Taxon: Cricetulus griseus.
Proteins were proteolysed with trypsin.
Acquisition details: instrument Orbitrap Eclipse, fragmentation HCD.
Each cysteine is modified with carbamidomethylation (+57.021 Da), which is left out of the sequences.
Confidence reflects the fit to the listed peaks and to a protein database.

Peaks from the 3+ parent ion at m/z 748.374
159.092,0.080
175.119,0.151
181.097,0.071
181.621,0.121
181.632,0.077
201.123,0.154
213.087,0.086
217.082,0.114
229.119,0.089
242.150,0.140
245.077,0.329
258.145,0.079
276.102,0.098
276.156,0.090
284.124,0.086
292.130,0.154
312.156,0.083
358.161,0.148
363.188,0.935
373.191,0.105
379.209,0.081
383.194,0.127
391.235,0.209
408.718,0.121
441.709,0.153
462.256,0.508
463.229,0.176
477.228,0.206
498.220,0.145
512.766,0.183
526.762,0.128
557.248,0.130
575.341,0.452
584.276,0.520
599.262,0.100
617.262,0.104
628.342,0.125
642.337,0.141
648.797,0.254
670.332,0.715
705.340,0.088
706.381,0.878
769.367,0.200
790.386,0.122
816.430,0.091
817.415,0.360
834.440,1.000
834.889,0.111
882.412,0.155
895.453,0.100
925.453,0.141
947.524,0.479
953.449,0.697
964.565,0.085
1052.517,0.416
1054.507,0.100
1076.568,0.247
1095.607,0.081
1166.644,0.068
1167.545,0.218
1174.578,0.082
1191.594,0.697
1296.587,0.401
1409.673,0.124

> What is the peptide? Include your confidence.
YQQHLPDAVDELQMLVSEK
P(correct): 0.99

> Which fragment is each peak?
213.087: internal PD
217.082: internal SE
242.150: internal LQ
245.077: internal DE
258.145: y(2)-H2O
276.156: y(2)
284.124: internal PDA
292.130: b(2)
358.161: internal DEL
363.188: y(3)
373.191: internal LQM
379.209: internal QHL
383.194: internal PDAV
408.718: y(7)-H2O 2+
441.709: b(7) 2+
462.256: y(4)
463.229: internal HLPD
477.228: b(8) 2+
498.220: internal PDAVD
526.762: b(9) 2+
557.248: b(4)
575.341: y(5)
584.276: b(10) 2+
642.337: a(5)
648.797: b(11) 2+
670.332: b(5)
705.340: b(12) 2+
706.381: y(6)
769.367: b(13) 2+
816.430: y(7)-H2O
817.415: y(7)-NH3
834.440: y(7)
834.889: b(14) 2+
882.412: b(7)
925.453: a(8)
947.524: y(8)
953.449: b(8)
1052.517: b(9)
1076.568: y(9)
1167.545: b(10)
1174.578: y(10)-NH3
1191.594: y(10)
1296.587: b(11)
1409.673: b(12)

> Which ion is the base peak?
The signal at m/z 834.440 corresponds to y(7), namely the last 7 residues (QMLVSEK), charge 1+.

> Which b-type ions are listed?
b2, b4, b5, b7, b8, b9, b10, b11, b12, b13 and b14.